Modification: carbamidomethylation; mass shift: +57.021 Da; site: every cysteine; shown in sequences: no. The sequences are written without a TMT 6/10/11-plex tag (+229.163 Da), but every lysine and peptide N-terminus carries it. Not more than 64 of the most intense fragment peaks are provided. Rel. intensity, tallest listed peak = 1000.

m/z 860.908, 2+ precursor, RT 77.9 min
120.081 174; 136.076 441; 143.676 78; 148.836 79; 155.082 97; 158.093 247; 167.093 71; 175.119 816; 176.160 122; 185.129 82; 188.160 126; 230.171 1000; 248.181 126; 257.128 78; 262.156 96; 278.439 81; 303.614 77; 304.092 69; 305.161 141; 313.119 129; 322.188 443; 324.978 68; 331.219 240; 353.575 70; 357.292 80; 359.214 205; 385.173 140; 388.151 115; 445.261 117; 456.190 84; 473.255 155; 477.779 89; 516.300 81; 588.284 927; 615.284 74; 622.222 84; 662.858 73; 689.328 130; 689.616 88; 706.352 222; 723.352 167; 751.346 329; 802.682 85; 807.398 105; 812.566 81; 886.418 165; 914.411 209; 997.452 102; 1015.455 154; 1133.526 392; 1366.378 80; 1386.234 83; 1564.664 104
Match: ENDYYTPTGEFR, very strong, 99%
Modified residues: only the fixed ones | Calculated mass: 1719.7943 Da | Intensity explained: 73% | Protein match: Dolichyl-diphosphooligosaccharide--protein glycosyltransferase subunit STT3A (Stt3a, P46978) | Neutral mass: 1719.801 Da | Stretches of unproven order: P7-E10
Annotation:
120.081 174 [Imm-F]; 136.076 441 [Imm-Y]; 143.676 78 [?]; 148.836 79 [?]; 155.082 97 [?]; 158.093 247 [y_1-NH3]; 167.093 71 [?]; 175.119 816 [y_1]; 176.160 122 [?]; 185.129 82 [?]; 188.160 126 [?]; 230.171 1000 [cleaved tag]; 248.181 126 [?]; 257.128 78 [?]; 262.156 96 [?]; 278.439 81 [?]; 303.614 77 [?]; 304.092 69 [?]; 305.161 141 [y_2-NH3]; 313.119 129 [?]; 322.188 443 [y_2]; 324.978 68 [?]; 331.219 240 [a_1]; 353.575 70 [?]; 357.292 80 [?]; 359.214 205 [b_1]; 385.173 140 [int PTGE]; 388.151 115 [?]; 445.261 117 [a_2]; 456.190 84 [?]; 473.255 155 [b_2]; 477.779 89 [?]; 516.300 81 [?]; 588.284 927 [b_3]; 615.284 74 [?]; 622.222 84 [?]; 662.858 73 [?]; 689.328 130 [y_6-NH3]; 689.616 88 [?]; 706.352 222 [y_6]; 723.352 167 [a_4]; 751.346 329 [b_4]; 802.682 85 [?]; 807.398 105 [y_7]; 812.566 81 [?]; 886.418 165 [a_5]; 914.411 209 [b_5]; 997.452 102 [b_6-H2O]; 1015.455 154 [b_6]; 1133.526 392 [y_9]; 1366.378 80 [?]; 1386.234 83 [?]; 1564.664 104 [?]

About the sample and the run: Sample species: Mus musculus. Recorded for this sample: material: spinal cord, Triton X-100 insoluble fraction; extract: 0.5% Triton X-100 insoluble fraction. Peptides were produced with trypsin as the protease. The measurements were made on Orbitrap Fusion Lumos.